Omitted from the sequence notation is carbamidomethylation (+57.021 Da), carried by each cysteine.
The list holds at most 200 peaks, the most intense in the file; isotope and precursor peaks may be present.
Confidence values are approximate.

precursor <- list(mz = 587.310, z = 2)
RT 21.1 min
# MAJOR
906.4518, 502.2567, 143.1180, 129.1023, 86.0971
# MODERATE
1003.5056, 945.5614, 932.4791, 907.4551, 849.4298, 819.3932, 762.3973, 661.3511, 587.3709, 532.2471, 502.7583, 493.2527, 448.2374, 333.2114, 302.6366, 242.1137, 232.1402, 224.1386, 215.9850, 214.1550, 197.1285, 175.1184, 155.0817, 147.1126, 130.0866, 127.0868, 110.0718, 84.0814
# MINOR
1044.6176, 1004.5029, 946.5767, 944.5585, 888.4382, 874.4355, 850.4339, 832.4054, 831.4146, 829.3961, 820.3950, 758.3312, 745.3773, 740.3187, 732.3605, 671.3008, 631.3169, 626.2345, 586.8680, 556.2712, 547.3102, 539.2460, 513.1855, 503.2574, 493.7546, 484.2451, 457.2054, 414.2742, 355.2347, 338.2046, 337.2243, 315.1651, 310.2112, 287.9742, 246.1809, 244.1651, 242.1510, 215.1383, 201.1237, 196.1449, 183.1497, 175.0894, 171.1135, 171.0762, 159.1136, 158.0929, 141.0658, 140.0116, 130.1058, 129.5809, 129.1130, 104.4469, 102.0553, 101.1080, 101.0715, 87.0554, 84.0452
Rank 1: GLPGSTNVDSVK
Estimated confidence: 99%
Modifications: none; Formula: C49H84N14O19; Calculated monoisotopic mass: 1172.6037 Da; Explained intensity: 64%; Bonds covered: 10 of 11; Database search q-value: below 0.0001; Taxon: Echinococcus multilocularis; Precursor neutral mass: 1172.605 Da
Fragment assignments: 147.1126 [y1], 246.1809 [y2], 333.2114 [y3], 448.2374 [y4], 547.3102 [y5], 661.3511 [y6], 762.3973 [y7], 849.4298 [y8], 906.4518 [y9], 1003.5056 [y10], 502.2567 [y10^2+], 171.1135 [b2], 129.1023 [y1-H2O], 130.0866 [y1-NH3], 745.3773 [y7-NH3], 831.4146 [y8-H2O], 832.4054 [y8-NH3], 888.4382 [y9-H2O], 493.2527 [y10-H2O^2+], 143.1180 [a2], 127.0868 [int(PG-CO)], 155.0817 [int(PG)], 242.1137 [int(PGS)], 315.1651 [int(TNV)], 457.2054 [int(PGSTN)], 556.2712 [int(PGSTNV)], 84.0814 [imm. K-NH3], 86.0971 [imm. L/I], 87.0554 [imm. N], 101.1080 [imm. K], 493.7546 [y10-H2O^2+ isotope], 502.7583 [y10^2+ isotope], 503.2574 [y10^2+ 2nd isotope], 850.4339 [y8 isotope], 907.4551 [y9 isotope], 1004.5029 [y10 isotope]

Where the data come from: Organism(s): Echinococcus multilocularis. Recorded for this sample: material: metacestode vesicle tissue; method: nanoLC C18, Q Exactive, data-dependent label-free. Digestion was done with trypsin. Fragmentation = HCD.